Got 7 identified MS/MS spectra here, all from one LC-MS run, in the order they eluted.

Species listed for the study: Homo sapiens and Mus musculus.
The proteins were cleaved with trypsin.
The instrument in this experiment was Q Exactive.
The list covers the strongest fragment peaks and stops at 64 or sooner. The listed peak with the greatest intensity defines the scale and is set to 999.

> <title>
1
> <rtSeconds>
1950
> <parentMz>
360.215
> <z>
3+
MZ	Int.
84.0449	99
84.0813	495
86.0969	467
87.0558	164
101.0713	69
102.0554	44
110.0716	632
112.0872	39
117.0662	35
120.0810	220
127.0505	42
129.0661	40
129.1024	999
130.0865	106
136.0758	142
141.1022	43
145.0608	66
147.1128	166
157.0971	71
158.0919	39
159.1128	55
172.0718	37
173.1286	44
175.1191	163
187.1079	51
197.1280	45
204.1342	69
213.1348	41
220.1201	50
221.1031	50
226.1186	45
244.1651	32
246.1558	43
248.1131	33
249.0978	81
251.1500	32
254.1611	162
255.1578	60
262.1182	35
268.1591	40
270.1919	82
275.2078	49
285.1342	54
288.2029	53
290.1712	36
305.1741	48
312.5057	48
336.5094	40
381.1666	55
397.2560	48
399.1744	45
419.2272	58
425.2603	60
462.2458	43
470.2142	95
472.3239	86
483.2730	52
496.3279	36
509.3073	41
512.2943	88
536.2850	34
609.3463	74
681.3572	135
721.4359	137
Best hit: LKGVGDSFKK [almost certain, 99%]
Fragment annotation:
y1-H2O	129.1024
imm K-NH3	84.0813
imm L/I	86.0969
imm F	120.0810
y1	147.1128
y6	681.3572
y1-NH3	130.0865
y4²⁺	255.1578
y8²⁺	419.2272
y9²⁺	483.2730
y2	275.2078
y4-H2O²⁺	246.1558
b3-H2O²⁺	141.1022
y4	509.3073
Looks chimeric with: HFNAPSHIR/3 at m/z 360.19, with y1 175.1191, b2 285.1342, y2 288.2029, b3 399.1744, y3 425.2603, b4 470.2142, y4 512.2943, y5 609.3463

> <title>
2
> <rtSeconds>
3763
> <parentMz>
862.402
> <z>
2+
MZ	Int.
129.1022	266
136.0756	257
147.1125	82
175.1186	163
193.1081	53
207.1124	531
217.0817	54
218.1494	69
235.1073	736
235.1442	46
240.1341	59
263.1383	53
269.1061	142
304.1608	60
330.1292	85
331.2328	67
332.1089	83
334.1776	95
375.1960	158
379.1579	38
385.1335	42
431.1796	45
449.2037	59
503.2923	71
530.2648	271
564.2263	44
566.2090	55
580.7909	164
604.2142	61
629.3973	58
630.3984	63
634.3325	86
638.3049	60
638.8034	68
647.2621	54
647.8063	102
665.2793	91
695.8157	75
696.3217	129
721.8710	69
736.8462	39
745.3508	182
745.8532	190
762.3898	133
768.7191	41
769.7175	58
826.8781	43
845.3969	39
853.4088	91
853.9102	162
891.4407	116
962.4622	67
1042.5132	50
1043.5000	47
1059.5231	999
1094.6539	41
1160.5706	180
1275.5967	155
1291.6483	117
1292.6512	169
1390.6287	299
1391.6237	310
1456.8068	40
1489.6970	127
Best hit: AYVDDTPAEQMKAER [almost certain, 99%]
Fragment annotation:
y9	1059.5231
b2	235.1073
a2	207.1124
y12+i	1391.6237
y12	1390.6287
y9²⁺	530.2648
imm Y	136.0756
y13²⁺+i	745.8532
y13²⁺	745.3508
y10	1160.5706
y10²⁺	580.7909
y1	175.1186
precursor-H2O²⁺+i	853.9102
y3	375.1960
y11	1275.5967
y6	762.3898
y13	1489.6970
y7	891.4407
b3	334.1776
b6	665.2793
precursor-H2O²⁺	853.4088
y5	634.3325
internal VDD	330.1292
internal DDT	332.1089
y12²⁺	695.8157
y4	503.2923
y11²⁺+i	638.8034
y8	962.4622
y11²⁺	638.3049
y2	304.1608
b4	449.2037
internal DT	217.0817
b6-H2O	647.2621
internal YV	263.1383
y9-NH3	1042.5132
internal YV-CO	235.1442
internal VDDT	431.1796
b5	564.2263
y14²⁺	826.8781
y13-NH3²⁺	736.8462

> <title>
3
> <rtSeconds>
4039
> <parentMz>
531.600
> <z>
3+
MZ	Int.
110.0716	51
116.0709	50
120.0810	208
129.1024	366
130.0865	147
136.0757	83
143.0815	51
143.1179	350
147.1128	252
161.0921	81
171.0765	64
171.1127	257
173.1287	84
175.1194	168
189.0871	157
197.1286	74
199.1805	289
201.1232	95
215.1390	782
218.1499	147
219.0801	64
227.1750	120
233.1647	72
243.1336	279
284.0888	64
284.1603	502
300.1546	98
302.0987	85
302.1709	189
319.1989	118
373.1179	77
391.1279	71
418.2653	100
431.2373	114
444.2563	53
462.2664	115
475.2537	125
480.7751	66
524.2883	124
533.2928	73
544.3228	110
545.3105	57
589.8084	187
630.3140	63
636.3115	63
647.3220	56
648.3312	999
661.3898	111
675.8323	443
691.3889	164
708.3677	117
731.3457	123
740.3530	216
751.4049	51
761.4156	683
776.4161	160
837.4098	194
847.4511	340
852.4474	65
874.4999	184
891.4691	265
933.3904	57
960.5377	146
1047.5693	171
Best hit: LEGDMSLADKDVTAK [almost certain, 99%]
Fragment annotation:
a2	215.1390
y13²⁺	675.8323
y1-H2O	129.1024
y8	847.4511
b2	243.1336
y1	147.1128
y14²⁺	740.3530
y3-NH3	302.1709
y11²⁺	589.8084
y10	1047.5693
y7	776.4161
y1-NH3	130.0865
y2	218.1499
y9	960.5377
y10²⁺	524.2883
y14-H2O²⁺	731.3457
y3	319.1989
y6	661.3898
y4	418.2653
b3	300.1546
y2-NH3	201.1232
internal EGD	302.0987
y5	533.2928
internal GDMS	391.1279
y9²⁺	480.7751
internal EGD-H2O	284.0888
y12²⁺	647.3220
Looks chimeric with: STIIGESISR/2 at m/z 531.79, with y1 175.1194, b2 189.0871, y4 462.2664, y6 648.3312, y7 761.4156, y8 874.4999

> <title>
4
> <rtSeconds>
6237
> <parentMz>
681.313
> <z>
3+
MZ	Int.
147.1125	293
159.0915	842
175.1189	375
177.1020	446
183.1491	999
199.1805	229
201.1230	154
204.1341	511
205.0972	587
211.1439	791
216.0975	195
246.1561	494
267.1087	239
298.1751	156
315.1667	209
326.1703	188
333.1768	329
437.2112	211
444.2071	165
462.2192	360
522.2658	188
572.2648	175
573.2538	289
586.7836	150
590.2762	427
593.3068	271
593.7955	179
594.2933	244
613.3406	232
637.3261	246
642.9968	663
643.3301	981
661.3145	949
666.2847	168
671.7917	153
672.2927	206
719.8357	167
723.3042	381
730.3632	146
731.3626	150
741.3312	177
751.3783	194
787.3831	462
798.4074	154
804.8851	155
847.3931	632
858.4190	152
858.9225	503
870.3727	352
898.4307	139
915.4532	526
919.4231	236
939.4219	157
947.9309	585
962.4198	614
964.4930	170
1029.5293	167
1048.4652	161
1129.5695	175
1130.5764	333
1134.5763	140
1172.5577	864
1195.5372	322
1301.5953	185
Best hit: FGNDGLHEPLDWAQEEGK [almost certain, 99%]
Fragment annotation:
y6	661.3145
y10	1172.5577
imm W	159.0915
y7	847.3931
y8	962.4198
b2	205.0972
y17²⁺	947.9309
y2	204.1341
a2	177.1020
y5	590.2762
y4	462.2192
b8	870.3727
y3	333.1768
b11	1195.5372
y1	147.1125
y5-NH3	573.2538
internal HE	267.1087
y16²⁺	919.4231
internal GLHE	437.2112
y3-H2O	315.1667
internal PLD	326.1703
y11	1301.5953
b7	741.3312
y5-H2O	572.2648
y12²⁺	719.8357
y4-H2O	444.2071
y14²⁺	804.8851
y10²⁺	586.7836
Looks chimeric with: IPLSQEEITLQGHAFEAR/3 at m/z 680.36, with y1 175.1189, b2 211.1439, y2 246.1561, y4 522.2658, y5 593.3068, y6 730.3632, y7 787.3831, y10 1129.5695

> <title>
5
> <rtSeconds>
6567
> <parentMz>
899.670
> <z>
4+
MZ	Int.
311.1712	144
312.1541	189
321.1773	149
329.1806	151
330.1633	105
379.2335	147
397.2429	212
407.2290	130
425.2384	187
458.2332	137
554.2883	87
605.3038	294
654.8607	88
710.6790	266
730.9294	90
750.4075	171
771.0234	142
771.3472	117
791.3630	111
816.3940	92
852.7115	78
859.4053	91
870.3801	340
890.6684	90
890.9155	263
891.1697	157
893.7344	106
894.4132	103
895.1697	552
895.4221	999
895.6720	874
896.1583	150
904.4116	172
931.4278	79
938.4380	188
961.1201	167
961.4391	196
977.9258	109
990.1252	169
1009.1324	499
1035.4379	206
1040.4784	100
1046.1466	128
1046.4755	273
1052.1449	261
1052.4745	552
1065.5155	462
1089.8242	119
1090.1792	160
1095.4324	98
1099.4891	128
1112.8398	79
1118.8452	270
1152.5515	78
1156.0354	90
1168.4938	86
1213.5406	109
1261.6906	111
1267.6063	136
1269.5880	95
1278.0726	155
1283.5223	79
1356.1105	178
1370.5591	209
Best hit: QLSLEGSGLGVEDLKDNTPSGKSDDDFADFHSSK [almost certain, 99%]
Fragment annotation:
precursor-NH3⁴⁺	895.4221
precursor-NH3⁴⁺+i	895.6720
precursor-H2O⁴⁺	895.1697
y30³⁺+i	1052.4745
y29³⁺	1009.1324
y16²⁺	870.3801
y5	605.3038
y32³⁺	1118.8452
y30³⁺	1052.1449
y12	1370.5591
y19²⁺	1035.4379
b3-NH3	312.1541
y8	938.4380
b4-NH3	425.2384
y25²⁺	1356.1105
y25³⁺	904.4116
y28³⁺	990.1252
y27³⁺	961.1201
y23²⁺	1278.0726
b3	329.1806
y3	321.1773
b3-H2O	311.1712
y21³⁺	771.0234
y4	458.2332
b13-H2O	1267.6063
y20²⁺	1099.4891
y31³⁺	1089.8242
y7	791.3630
y18²⁺	977.9258
y22²⁺	1213.5406
y21²⁺	1156.0354
b5-NH3	554.2883
y10	1168.4938
y11	1283.5223

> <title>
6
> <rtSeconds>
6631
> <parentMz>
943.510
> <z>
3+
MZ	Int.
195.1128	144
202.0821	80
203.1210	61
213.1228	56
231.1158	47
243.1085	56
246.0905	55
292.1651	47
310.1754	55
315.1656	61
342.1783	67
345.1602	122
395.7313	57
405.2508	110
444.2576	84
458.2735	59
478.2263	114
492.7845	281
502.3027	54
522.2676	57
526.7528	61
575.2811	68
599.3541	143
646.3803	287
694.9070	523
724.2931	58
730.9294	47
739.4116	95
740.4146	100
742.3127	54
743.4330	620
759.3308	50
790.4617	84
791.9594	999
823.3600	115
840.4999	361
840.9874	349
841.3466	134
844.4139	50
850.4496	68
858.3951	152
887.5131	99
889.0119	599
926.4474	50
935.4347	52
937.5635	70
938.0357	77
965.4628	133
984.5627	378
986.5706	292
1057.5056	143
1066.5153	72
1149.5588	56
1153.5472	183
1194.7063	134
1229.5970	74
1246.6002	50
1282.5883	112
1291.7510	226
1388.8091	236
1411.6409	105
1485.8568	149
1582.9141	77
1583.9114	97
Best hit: VNQSENSVPPPPPPPPPLPPPPPNPIR [almost certain, 99%]
Fragment annotation:
y15²⁺	791.9594
y14²⁺	743.4330
y17²⁺	889.0119
y13²⁺	694.9070
y9	984.5627
y12²⁺	646.3803
y9²⁺	492.7845
y13	1388.8091
y12	1291.7510
b8	858.3951
y14	1485.8568
internal PP	195.1128
internal PPPPPL	599.3541
y11	1194.7063
internal PPPL	405.2508
y8	887.5131
y15+i	1583.9114
y7	790.4617
y8²⁺	444.2576
internal NS	202.0821
y15	1582.9141
b3	342.1783
y7²⁺	395.7313
internal NQ	243.1085
b11	1149.5588
internal PPPPL	502.3027
b12	1246.6002
b7	759.3308
internal PPP	292.1651
Looks chimeric with: VMNMEESNNGSLSAEFK/2 at m/z 943.92, with b2 231.1158, b3 345.1602, y10 1066.5153, y11 1153.5472, y12 1282.5883, y13 1411.6409

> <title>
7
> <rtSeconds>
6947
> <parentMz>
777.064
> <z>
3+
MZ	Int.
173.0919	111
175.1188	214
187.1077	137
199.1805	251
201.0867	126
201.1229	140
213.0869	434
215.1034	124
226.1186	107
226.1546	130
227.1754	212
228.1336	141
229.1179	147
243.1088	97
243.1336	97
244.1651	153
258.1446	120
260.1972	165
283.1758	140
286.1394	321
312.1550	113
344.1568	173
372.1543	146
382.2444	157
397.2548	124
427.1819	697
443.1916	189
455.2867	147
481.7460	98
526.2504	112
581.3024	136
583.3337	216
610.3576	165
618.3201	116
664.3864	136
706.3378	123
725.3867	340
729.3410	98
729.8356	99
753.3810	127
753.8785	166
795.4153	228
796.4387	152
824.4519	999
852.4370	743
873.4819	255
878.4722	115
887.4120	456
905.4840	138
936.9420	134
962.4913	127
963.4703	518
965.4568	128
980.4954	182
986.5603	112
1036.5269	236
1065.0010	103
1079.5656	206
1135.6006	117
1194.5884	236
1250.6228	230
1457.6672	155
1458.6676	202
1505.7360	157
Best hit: GPKVDIDVPDVDVQGPDWHLK [almost certain, 99%]
Fragment annotation:
b8	824.4519
y7	852.4370
internal DVPD	427.1819
y8-NH3	963.4703
internal PD	213.0869
b7	725.3867
b10	1036.5269
y10	1194.5884
b12	1250.6228
y6	795.4153
y4	583.3337
y9	1079.5656
y8	980.4954
y13²⁺+i	753.8785
b6	610.3576
y2	260.1972
b4	382.2444
y13	1505.7360
internal DI	229.1179
internal VQ	228.1336
b3	283.1758
internal DI-CO	201.1229
internal VD-CO	187.1077
internal PK	226.1546
y8-H2O	962.4913
y13²⁺	753.3810
y3	397.2548
internal VD	215.1034
b11	1135.6006
internal DVP	312.1550
internal PDVDV	526.2504
y8-H2O²⁺	481.7460